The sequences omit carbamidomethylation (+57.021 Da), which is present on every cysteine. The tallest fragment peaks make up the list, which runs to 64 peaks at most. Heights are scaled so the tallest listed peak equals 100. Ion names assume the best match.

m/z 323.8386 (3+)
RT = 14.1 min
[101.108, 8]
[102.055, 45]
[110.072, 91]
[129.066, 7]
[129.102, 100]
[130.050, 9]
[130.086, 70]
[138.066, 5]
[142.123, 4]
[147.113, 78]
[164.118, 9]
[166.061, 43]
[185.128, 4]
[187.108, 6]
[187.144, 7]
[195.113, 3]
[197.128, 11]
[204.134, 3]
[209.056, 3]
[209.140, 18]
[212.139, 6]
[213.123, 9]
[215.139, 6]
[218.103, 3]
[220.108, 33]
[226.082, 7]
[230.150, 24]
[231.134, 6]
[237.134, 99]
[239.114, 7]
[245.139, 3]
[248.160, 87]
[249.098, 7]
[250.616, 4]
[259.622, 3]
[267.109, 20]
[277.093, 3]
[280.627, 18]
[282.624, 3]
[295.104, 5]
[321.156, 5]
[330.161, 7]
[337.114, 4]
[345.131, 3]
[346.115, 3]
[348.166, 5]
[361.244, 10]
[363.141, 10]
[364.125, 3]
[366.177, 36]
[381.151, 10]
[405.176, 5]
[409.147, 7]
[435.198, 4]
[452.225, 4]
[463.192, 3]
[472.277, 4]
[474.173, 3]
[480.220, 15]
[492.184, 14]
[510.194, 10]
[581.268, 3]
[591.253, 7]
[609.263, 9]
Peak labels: 147.113 (y1 +K), 248.160 (y2 +T), 361.244 (y3 +I), 237.134 (b2 +VH), 366.177 (b3 +E), 480.220 (b4 +N), 609.263 (b5 +E), 129.102 (y1-H2O), 130.086 (y1-NH3), 230.150 (y2-H2O), 231.134 (y2-NH3), 472.277 (y4-H2O), 348.166 (b3-H2O), 463.192 (b4-NH3), 591.253 (b5-H2O), 209.140 (a2), 452.225 (a4), 581.268 (a5), 187.144 (int IT-CO), 197.128 (int IT-H2O), 215.139 (int IT), 239.114 (int HE-CO), 249.098 (int HE-H2O), 267.109 (int HE), 363.141 (int HEN-H2O), 381.151 (int HEN), 510.194 (int HENE), 101.108 (imm(K)), 102.055 (imm(E)), 110.072 (imm(H))
Matches:
1) VHENEITK (0.99)
Modifications: none
Calculated mass: 968.4927 Da
Error: +1.3 ppm
Share of listed intensity explained: 76%
Order not fixed by the main ion series: V1-H2

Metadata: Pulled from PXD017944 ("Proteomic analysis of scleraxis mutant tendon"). organism=Mus musculus. Plantaris tendon proteins extracted with 4 M guanidine-HCl; soluble fraction digested with trypsin on StrataClean resin after DTT reduction and iodoacetamide alkylation; nano LC-MS/MS on Ultimate 3000 coupled to Q Exactive. Sample conditions: material: plantaris tendon; genotype: scleraxis mutant; treatment: mechanical overload; time: 7 days overload; extract: 4 M guanidine-HCl soluble fraction. Enzyme used for proteolysis: trypsin. The mass spectrometer used for acquisition was Q Exactive.